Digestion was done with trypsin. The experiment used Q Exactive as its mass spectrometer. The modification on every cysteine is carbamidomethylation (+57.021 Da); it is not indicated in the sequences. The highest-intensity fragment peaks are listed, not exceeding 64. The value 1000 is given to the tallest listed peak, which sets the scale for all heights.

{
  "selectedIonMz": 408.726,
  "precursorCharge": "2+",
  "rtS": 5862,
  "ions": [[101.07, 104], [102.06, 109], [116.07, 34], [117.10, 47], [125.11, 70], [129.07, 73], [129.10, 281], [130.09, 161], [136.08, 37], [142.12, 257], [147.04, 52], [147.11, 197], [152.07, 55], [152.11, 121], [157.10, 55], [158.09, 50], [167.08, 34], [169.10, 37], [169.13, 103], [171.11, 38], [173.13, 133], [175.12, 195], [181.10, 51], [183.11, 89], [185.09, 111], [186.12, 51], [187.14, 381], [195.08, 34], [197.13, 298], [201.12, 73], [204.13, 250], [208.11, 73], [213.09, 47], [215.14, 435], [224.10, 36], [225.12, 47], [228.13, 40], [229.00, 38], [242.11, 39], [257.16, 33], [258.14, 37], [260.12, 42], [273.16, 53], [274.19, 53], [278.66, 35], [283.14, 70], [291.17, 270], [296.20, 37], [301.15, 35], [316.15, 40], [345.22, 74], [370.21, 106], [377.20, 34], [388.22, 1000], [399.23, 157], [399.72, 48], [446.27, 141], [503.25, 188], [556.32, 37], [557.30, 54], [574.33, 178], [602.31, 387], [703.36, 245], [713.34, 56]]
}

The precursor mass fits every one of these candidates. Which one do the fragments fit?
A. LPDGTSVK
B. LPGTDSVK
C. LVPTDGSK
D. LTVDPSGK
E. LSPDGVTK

Best fit: D
Matching b and y ions: 2 for A, 2 for B, 3 for C, 8 for D and 3 for E.

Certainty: very strong
Assignments: 129.10 y1-H2O, 130.09 y1-NH3, 147.11 y1, 157.10 PS-CO internal, 167.08 PS-H2O internal, 173.13 TV-CO internal, 183.11 TV-H2O internal, 185.09 PS internal, 186.12 y2-H2O, 187.14 a2, 197.13 b2-H2O, 201.12 TV internal, 204.13 y2, 213.09 DP internal, 215.14 b2, 224.10 PSG-H2O internal, 242.11 PSG internal, 273.16 y3-H2O, 291.17 y3, 296.20 b3-H2O, 316.15 TVD internal, 370.21 y4-H2O, 388.22 y4, 399.72 precursor-H2O^2, 503.25 y5, 602.31 y6, 703.36 y7